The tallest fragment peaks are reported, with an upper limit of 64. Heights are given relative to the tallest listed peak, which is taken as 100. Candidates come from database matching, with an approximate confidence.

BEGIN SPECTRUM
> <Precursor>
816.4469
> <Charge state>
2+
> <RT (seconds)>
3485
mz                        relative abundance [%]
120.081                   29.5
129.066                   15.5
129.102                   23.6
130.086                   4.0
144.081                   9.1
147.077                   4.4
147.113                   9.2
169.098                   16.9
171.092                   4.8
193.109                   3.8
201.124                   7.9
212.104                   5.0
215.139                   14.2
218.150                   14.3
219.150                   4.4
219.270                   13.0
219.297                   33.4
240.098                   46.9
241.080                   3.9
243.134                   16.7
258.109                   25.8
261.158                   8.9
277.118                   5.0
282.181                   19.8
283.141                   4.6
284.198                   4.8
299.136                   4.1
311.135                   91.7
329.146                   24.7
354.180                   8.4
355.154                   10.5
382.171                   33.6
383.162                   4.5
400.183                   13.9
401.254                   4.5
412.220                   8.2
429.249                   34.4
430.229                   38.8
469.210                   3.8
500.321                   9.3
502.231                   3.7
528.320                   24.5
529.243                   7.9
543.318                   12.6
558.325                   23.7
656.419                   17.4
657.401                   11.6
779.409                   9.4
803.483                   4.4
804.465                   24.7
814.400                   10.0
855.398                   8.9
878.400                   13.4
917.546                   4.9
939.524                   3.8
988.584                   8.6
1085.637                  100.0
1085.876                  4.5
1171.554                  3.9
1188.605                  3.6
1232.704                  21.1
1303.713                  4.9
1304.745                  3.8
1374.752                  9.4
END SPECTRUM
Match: EQAAFPAIFVKPDAK
ID confidence: firm
Alternatives: none
Modifications: none | Monoisotopic mass: 1630.8719 Da | Precursor error: +4.5 ppm | Explained intensity: 70% | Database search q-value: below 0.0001 | Species: Drosophila melanogaster | Observed mass: 1630.879 Da | Residues the ladder does not order: E1-Q2, F9-V10, P12-D13
What each peak is: 120.081 = immonium F; 129.102 = y1-H2O; 130.086 = y1-NH3; 147.113 = y1; 169.098 = internal PA; 201.124 = y2-NH3; 218.150 = y2; 240.098 = b2-H2O; 241.080 = b2-NH3; 258.109 = b2; 261.158 = internal IF; 282.181 = internal PAI; 311.135 = b3-H2O; 329.146 = b3; 382.171 = b4-H2O; 400.183 = b4; 412.220 = y4-H2O; 429.249 = internal FPAI; 430.229 = y4; 528.320 = internal PAIFV; 529.243 = b5-H2O; 543.318 = y10^2; 558.325 = y5; 804.465 = y7; 917.546 = y8; 988.584 = y9; 1085.637 = y10; 1232.704 = y11

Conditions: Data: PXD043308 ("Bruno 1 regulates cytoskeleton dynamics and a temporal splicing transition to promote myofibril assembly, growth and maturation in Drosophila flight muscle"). Sample from Drosophila melanogaster. Recorded for this sample: material: flight muscle. Proteins were cut into peptides with trypsin. Fragmentation was carried out by HCD, with Q Exactive HF as the instrument.